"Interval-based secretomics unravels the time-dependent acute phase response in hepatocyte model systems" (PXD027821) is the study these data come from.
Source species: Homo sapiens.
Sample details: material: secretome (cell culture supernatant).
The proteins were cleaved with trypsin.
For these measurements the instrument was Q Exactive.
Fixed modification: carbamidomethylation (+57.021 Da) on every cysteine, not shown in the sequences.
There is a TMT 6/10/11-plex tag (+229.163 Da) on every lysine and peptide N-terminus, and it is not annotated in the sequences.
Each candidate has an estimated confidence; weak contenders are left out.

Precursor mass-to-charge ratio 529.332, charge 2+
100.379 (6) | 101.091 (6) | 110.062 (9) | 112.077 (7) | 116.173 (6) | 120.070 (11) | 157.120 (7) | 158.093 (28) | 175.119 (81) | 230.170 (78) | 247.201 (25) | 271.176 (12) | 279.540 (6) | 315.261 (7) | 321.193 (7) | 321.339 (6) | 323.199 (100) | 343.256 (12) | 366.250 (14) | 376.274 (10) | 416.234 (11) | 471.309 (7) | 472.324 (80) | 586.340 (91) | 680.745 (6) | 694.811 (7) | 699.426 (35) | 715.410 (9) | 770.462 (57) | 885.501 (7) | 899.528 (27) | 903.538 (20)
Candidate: IQDLAIR
Reliability: 98%
Close rivals: nothing close
Modifications: only the fixed ones
Chemical formula: C44[13C]4H85N12[15N]O13
Intensity explained: 63%
Organism: Homo sapiens
Measured neutral mass: 1056.649 Da
Residues whose order the peaks leave open: none
Assignments: 158.093 is y(1)-NH3; 175.119 is y(1); 230.170 is intact tag; 271.176 is y(2)-NH3; 315.261 is a(1); 343.256 is b(1); 471.309 is b(2); 472.324 is y(4); 586.340 is b(3); 699.426 is b(4); 715.410 is y(6); 770.462 is b(5)